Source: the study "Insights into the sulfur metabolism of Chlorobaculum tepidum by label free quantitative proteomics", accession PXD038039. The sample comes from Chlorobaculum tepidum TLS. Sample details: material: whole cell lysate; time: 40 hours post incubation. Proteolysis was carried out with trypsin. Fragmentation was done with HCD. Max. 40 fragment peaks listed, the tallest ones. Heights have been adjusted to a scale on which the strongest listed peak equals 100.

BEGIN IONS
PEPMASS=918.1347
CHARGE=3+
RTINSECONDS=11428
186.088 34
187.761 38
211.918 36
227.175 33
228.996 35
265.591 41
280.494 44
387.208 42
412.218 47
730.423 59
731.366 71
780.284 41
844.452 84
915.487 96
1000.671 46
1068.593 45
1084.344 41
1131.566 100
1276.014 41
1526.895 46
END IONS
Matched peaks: 227.175 (b2); 412.218 (internal-PGSLG); 731.366 (y6); 844.452 (y7); 915.487 (y8); 1131.566 (y10)
Rank 1: ILEEDPDTPGSLGIAISEAIEQAVER
Probability correct: 0.60
Lower-ranked matches: none close
Observed mass: 2751.382 Da